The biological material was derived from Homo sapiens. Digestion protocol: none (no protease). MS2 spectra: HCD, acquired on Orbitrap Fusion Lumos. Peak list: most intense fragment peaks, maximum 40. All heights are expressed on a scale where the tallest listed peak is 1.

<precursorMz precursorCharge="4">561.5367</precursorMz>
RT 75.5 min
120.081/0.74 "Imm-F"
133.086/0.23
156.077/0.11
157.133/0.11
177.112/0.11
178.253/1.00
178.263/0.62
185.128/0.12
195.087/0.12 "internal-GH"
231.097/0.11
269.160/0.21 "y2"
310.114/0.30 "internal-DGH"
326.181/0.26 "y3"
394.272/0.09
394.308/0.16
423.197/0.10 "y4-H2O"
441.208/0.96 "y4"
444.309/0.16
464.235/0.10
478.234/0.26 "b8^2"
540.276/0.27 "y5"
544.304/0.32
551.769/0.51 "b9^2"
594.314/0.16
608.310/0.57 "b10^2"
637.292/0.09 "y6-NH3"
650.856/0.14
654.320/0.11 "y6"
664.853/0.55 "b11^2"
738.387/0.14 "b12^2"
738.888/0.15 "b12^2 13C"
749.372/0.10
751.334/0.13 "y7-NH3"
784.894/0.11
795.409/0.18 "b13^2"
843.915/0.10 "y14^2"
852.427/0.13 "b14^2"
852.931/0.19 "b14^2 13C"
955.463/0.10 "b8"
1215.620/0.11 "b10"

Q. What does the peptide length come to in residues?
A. 19 residues long.

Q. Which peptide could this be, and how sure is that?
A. VDDKVNFHFILFNNVDGHL (almost certain)